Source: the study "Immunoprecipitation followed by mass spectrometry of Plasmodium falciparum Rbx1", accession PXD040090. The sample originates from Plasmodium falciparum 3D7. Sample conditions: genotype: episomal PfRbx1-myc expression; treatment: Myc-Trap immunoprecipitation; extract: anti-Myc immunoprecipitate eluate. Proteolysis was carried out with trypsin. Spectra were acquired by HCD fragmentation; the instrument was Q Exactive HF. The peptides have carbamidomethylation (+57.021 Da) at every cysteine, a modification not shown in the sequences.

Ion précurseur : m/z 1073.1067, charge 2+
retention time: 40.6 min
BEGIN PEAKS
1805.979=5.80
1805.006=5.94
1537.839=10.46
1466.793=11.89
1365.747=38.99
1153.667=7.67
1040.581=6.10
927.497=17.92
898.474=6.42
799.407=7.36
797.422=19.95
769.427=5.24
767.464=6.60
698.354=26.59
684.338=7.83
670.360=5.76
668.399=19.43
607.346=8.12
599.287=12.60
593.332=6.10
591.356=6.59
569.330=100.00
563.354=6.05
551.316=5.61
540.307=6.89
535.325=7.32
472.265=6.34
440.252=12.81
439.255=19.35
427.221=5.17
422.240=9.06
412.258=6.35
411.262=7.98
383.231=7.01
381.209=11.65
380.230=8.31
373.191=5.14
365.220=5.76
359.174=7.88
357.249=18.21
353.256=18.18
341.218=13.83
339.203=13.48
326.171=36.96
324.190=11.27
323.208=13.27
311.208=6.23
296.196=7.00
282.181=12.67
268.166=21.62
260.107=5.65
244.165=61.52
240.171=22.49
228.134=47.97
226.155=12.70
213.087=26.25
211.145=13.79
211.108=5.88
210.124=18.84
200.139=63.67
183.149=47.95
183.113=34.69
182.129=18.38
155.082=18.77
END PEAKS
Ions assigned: 244.165 y2 +PK, 357.249 y3 +L, 569.330 y5 +PD, 668.399 y6 +V, 767.464 y7 +V, 927.497 y8 +C, 1040.581 y9 +I, 1153.667 y10 +L, 1365.747 y12 +PD, 1466.793 y13 +T, 1537.839 y14 +A, 228.134 b2 +QV, 341.218 b3 +I, 226.155 y2-H2O, 551.316 y5-H2O, 210.124 b2-H2O, 211.108 b2-NH3, 323.208 b3-H2O, 324.190 b3-NH3, 380.230 b4-H2O, 591.356 b6-NH3, 200.139 a2, 155.082 int. GP, 183.149 int. PI-CO, 211.145 int. PI, 213.087 int. PD, 260.107 int. CV, 268.166 int. IGP, 282.181 int. PIA, 296.196 int. VVP, 326.171 int. PDL, 339.203 int. GPIA, 359.174 int. CVV, 373.191 int. ICV, 383.231 int. PIAT, 427.221 int. TPDL, 439.255 int. PDLI, 599.287 int. PDLIC, 698.354 int. PDLICV
Interpretation: QVIGPIATPDLICVVPDLPK (secure)
Elemental formula: C98H165N23O28S
Calculated mass: 2144.1915 Da
Share of listed intensity explained: 75%
Backbone bonds with an ion: 13 of 19
Taxon: Plasmodium falciparum
Precursor neutral mass: 2144.199 Da
Residues the ladder does not order: Q1-V2, G4-I6, P9-D10, P16-D17, P19-K20